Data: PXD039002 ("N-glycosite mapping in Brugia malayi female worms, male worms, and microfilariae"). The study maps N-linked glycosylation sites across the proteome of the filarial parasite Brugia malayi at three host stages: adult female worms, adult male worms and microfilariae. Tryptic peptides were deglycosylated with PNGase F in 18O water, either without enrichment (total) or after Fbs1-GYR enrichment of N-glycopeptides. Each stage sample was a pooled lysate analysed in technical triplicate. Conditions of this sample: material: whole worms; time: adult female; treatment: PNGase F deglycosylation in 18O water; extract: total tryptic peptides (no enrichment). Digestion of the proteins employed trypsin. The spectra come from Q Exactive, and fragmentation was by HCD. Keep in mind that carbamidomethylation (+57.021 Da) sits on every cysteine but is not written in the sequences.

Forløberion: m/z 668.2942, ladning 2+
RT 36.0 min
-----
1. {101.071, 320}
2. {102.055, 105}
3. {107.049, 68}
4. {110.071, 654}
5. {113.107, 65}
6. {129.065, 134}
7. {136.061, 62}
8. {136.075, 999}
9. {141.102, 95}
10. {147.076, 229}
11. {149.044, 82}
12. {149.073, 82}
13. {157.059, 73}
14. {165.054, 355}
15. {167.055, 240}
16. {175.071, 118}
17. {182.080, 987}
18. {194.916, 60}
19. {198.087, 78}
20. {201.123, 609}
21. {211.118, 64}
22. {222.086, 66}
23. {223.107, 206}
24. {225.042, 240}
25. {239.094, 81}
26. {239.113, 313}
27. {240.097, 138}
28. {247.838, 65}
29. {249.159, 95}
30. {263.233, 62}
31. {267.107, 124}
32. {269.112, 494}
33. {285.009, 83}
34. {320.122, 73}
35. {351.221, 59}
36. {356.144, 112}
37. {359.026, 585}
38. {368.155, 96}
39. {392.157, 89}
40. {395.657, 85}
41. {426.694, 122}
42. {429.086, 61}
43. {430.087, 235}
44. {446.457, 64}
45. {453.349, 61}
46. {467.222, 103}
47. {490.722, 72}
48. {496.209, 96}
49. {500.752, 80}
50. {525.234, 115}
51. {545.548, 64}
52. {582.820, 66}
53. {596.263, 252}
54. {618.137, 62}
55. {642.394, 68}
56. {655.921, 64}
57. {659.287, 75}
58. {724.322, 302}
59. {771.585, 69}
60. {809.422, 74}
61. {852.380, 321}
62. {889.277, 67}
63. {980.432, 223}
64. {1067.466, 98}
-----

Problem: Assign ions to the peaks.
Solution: y1 = 182.080 | y2 = 269.112 | y3 = 356.144 | b4 = 467.222 | b5 = 596.263 | b6 = 724.322 | b7 = 852.380 | b7++ = 426.694 | b8 = 980.432 | b8++ = 490.722 | b9 = 1067.466 | b9-H2O++ = 525.234 | a2 = 201.123 | precursor-H2O++ = 659.287 | internal SS-CO = 147.076 | internal SS-H2O = 157.059 | internal SS = 175.071 | internal TH-CO = 211.118 | internal TH = 239.113 | internal HE = 267.107 | internal THE = 368.155 | internal THEQ = 496.209 | Q immonium = 101.071 | E immonium = 102.055 | H immonium = 110.071 | Y immonium = 136.075

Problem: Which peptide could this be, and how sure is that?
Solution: DLTHEQQQSSY
Assignment confidence: 99%
Lower-ranked matches: none in contention